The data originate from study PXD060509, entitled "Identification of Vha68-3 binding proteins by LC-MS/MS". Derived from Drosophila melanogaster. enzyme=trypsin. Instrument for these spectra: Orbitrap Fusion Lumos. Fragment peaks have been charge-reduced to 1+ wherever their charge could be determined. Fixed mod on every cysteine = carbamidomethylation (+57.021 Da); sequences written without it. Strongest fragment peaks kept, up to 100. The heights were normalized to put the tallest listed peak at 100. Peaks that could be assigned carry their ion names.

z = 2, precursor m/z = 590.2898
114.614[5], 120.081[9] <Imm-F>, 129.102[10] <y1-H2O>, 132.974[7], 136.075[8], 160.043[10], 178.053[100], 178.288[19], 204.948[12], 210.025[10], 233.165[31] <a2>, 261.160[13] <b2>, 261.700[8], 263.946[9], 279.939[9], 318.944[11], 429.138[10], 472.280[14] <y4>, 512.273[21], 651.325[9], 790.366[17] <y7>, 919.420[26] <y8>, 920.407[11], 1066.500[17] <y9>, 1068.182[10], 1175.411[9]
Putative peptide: IFESCAPDLK [0.90]
Mods: only the fixed ones; Molecular formula: C52H82N12O17S; Error: +0.8 ppm; Matched intensity: 33%; Backbone bonds with an ion: 4 of 9; Source protein: AaRS-interacting multifunctional protein 1 (AIMP1, A1Z7K8); Species: Drosophila melanogaster; Neutral mass: 1178.565 Da; Order not shown by the fragments: S4-A6, P7-K10